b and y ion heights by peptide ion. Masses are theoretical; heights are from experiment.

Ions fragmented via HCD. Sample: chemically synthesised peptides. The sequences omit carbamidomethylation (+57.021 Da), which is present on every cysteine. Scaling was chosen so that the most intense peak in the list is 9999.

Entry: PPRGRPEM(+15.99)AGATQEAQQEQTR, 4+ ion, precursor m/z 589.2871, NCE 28
747.860 / 9999 "b14(2+)"
683.338 / 6733 "b13(2+)"
661.326 / 6293 "y5"
783.378 / 5532 "b15(2+)"
789.385 / 5356 "y6"
533.267 / 4314 "b10(2+)"
533.268 / 4314 "y4"
619.309 / 3125 "b12(2+)"
568.785 / 2844 "b11(2+)"
404.225 / 2250 "y3"
498.909 / 2130 "b14(3+)"
847.407 / 2069 "b16(2+)"
860.422 / 1671 "y7"
331.167 / 958 "y5(2+)"
276.167 / 795 "y2"
413.208 / 790 "b12(3+)"
565.274 / 749 "b16(3+)"
430.715 / 704 "y7(2+)"
650.974 / 665 "b18(3+)"
709.337 / 633 "y13(2+)"
455.895 / 597 "b13(3+)"
395.196 / 563 "y6(2+)"
607.960 / 542 "b17(3+)"

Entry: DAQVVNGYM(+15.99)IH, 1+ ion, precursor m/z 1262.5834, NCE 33
414.198 / 9999 "b4"
315.130 / 9555 "b3"
156.077 / 7997 "y1"
416.196 / 4848 "y3"
513.267 / 4338 "b5"
750.324 / 4008 "y6"
684.331 / 3794 "b7"
636.281 / 3659 "y5"
269.161 / 3186 "y2"
849.392 / 2253 "y7"
847.394 / 2184 "b8"
579.260 / 1920 "y4"
187.071 / 1301 "b2"
627.310 / 926 "b6"
948.461 / 741 "y8"
994.430 / 610 "b9"
1147.556 / 300 "y10"
1107.514 / 295 "b10"

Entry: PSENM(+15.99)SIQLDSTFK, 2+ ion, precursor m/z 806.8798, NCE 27
838.430 / 9999 "y7"
1038.547 / 7753 "y9"
482.261 / 6235 "y4"
710.372 / 5082 "y6"
597.288 / 4585 "y5"
951.515 / 3296 "y8"
1299.625 / 3069 "y11"
294.181 / 3039 "y2"
1131.499 / 2688 "b10"
185.092 / 2602 "b2"
428.178 / 2390 "b4"
1185.582 / 2212 "y10"
314.135 / 2190 "b3"
575.213 / 2141 "b5"
903.388 / 2033 "b8"
147.113 / 2013 "y1"
758.353 / 1908 "y13(2+)"
1428.667 / 1811 "y12"
1515.700 / 1759 "y13"
395.229 / 1440 "y3"
662.245 / 1198 "b6"
1016.472 / 1138 "b9"
650.316 / 809 "y11(2+)"
714.837 / 723 "y12(2+)"
593.295 / 198 "y10(2+)"
1466.647 / 193 "b13"

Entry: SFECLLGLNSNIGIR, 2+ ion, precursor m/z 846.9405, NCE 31
943.532 / 9999 "y9"
1056.616 / 5107 "y10"
773.426 / 2981 "y7"
886.510 / 1648 "y8"
235.108 / 1503 "b2"
1169.700 / 1368 "y11"
345.224 / 1113 "y3"
659.383 / 1038 "y6"
364.150 / 962 "b3"
1329.731 / 938 "y12"
524.181 / 784 "b4"
175.119 / 675 "y1"
637.265 / 623 "b5"
458.309 / 350 "y4"
1458.773 / 332 "y13"
572.352 / 327 "y5"
288.203 / 157 "y2"
807.371 / 155 "b7"
750.349 / 151 "b6"
920.455 / 77 "b8"
665.369 / 63 "y12(2+)"

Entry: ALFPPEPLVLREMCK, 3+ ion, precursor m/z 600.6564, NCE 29
734.886 / 9999 "y12(2+)"
686.360 / 4587 "y11(2+)"
573.312 / 1787 "y9(2+)"
185.128 / 1752 "b2"
1145.617 / 945 "y9"
808.420 / 811 "y13(2+)"
332.197 / 455 "b3"
1371.712 / 406 "y11"
637.833 / 213 "y10(2+)"
147.113 / 212 "y1"
307.143 / 182 "y2"
836.412 / 161 "y6"
1274.660 / 142 "y10"
438.184 / 120 "y3"
723.328 / 58 "y5"
935.480 / 57 "y7"
567.227 / 35 "y4"

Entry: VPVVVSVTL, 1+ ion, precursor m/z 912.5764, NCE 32
296.197 / 9999 "b3"
395.265 / 8979 "b4"
197.128 / 3991 "b2"
494.334 / 2014 "b5"
581.366 / 1103 "b6"
233.150 / 554 "y2"
680.434 / 180 "b7"
617.387 / 116 "y6"
781.482 / 116 "b8"
419.250 / 61 "y4"
332.218 / 53 "y3"

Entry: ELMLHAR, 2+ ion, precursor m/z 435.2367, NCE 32
627.340 / 9999 "y5"
383.215 / 9691 "y3"
496.299 / 8456 "y4"
246.156 / 3996 "y2"
243.134 / 3352 "b2"
175.119 / 2802 "y1"
314.173 / 1920 "y5(2+)"
248.653 / 1880 "y4(2+)"
370.715 / 756 "y6(2+)"
740.424 / 630 "y6"
374.174 / 425 "b3"
348.181 / 370 "b6(2+)"
695.354 / 59 "b6"
624.317 / 47 "b5"

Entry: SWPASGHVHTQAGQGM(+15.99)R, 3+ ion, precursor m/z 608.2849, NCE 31
775.368 / 9999 "y15(2+)"
274.119 / 2605 "b2"
691.323 / 2314 "y13(2+)"
726.842 / 2230 "y14(2+)"
1001.458 / 879 "y9"
647.807 / 662 "y12(2+)"
635.293 / 565 "y6"
864.399 / 528 "y8"
763.352 / 516 "y7"
564.256 / 389 "y5"
1100.527 / 217 "y10"
501.233 / 214 "y9(2+)"
619.296 / 175 "y11(2+)"
175.119 / 166 "y1"
550.767 / 127 "y10(2+)"

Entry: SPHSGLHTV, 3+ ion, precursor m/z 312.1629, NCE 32
110.071 / 9999 "imm. H"
219.134 / 1231 "y2"
356.193 / 742 "y3"
613.330 / 640 "y6"
322.151 / 528 "b3"
118.086 / 502 "y1"
375.698 / 452 "y7(2+)"
750.389 / 327 "y7"
579.289 / 232 "b6"
526.298 / 205 "y5"
185.092 / 118 "b2"
466.204 / 87 "b5"

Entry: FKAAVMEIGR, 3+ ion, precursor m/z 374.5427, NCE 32
474.267 / 9999 "y4"
345.224 / 9247 "y3"
232.140 / 6450 "y2"
175.119 / 5454 "y1"
605.308 / 2922 "y5"
517.313 / 2038 "b5"
276.171 / 1627 "b2"
418.245 / 1531 "b4"
347.208 / 575 "b3"
648.354 / 469 "b6"
775.413 / 194 "y7"
777.396 / 137 "b7"
209.626 / 96 "b4(2+)"
389.202 / 92 "b7(2+)"